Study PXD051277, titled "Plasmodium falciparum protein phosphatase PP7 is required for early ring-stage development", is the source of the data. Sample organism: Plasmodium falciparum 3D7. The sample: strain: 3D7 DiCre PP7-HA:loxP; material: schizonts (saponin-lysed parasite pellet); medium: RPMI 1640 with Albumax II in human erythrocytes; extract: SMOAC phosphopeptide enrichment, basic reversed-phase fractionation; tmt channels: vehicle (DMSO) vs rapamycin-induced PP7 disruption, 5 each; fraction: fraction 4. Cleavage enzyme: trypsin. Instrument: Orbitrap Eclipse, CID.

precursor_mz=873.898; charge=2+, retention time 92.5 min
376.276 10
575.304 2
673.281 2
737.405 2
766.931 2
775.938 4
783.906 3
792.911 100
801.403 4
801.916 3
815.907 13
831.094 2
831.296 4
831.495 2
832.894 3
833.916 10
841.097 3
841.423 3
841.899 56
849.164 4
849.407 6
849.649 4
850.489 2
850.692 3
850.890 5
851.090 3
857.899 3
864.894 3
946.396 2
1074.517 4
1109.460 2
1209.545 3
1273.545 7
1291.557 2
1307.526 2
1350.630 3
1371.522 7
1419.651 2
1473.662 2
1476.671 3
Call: [TMT6plex]-S[Phospho]FEC[Carbamidomethyl]IYM[Oxidation]DK[TMT6plex] (near certain, 99%)
PTMs: a TMT 6/10/11-plex tag on the N-terminus, phosphorylation on S1, carbamidomethylation on C4, oxidation on M7 and a TMT 6/10/11-plex tag on K9; Formula: C68[13C]8H118N13[15N]2O25PS2; Matched intensity: 36%; Bond coverage: 5 of 8; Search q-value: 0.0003; From protein: Serine esterase, putative (PF3D7_1116100, C6S3F2); Residues: 1309-1317; Organism: Plasmodium falciparum; Residues whose order the peaks leave open: F2-E3, C4-I5, M7-D8
Fragment annotation:
- y1, 376.28
- b3-H3PO4, 575.30
- b3, 673.28
- y4-CH4SO, 737.41
- y4, 801.40
- precursor-CH4SO²⁺, 841.90
- y5-CH4SO, 850.49
- precursor-H2O²⁺, 864.89
- b5, 946.40
- y6, 1074.52
- b6, 1109.46
- b8-H3PO4, 1273.55
- b8-CH4SO, 1307.53
- y8, 1350.63
- b8, 1371.52